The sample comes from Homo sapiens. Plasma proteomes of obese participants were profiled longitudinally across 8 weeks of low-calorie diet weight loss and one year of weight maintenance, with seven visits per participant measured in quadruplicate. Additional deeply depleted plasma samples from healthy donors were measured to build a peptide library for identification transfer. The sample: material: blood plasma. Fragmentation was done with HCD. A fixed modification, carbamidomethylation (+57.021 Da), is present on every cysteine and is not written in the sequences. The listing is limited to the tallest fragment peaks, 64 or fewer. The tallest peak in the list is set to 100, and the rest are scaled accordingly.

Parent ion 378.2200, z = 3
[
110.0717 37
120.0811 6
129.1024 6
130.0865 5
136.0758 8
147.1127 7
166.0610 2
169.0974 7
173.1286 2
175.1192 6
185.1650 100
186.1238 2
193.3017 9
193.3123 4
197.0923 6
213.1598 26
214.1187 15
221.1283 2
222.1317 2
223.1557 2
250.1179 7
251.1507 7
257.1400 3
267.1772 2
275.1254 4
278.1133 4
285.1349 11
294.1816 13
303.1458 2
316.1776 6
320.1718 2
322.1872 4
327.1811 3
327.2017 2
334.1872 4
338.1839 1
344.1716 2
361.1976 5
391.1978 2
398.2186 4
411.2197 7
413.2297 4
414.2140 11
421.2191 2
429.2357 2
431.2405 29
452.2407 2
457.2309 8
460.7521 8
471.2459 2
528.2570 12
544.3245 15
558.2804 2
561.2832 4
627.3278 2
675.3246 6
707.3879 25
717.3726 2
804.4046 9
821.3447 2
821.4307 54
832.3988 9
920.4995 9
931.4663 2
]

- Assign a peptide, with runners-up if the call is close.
  1. VLVNYIHFK 0.90

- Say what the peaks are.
  imm(H) 110.0717, imm(F) 120.0811, y1-H2O 129.1024, y1-NH3 130.0865, imm(Y) 136.0758, y1 147.1127, a2 185.1650, int(VN-CO) 186.1238, b2 213.1598, int(VN) 214.1187, int(IH-CO) 223.1557, int(NY-CO) 250.1179, int(IH) 251.1507, int(HF-CO) 257.1400, int(NY) 278.1133, int(HF) 285.1349, y2 294.1816, int(LVN) 327.2017, int(NYI) 391.1978, int(IHF) 398.2186, y6++ 411.2197, y3-H2O 413.2297, y3-NH3 414.2140, y3 431.2405, y7-NH3++ 452.2407, y7++ 460.7521, int(NYIH) 528.2570, y4 544.3245, int(YIHF) 561.2832, y5 707.3879, y6-NH3 804.4046, y6 821.4307, y7 920.4995

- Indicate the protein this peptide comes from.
  Thyroxine-binding globulin (SERPINA7, P05543), residues 199 to 207.

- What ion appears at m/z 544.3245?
  The peak at m/z 544.3245 belongs to y4, i.e. the last 4 residues (IHFK), charge 1+.

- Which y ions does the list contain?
  y1, y2, y3, y4, y5, y6 and y7.

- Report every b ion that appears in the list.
  b2.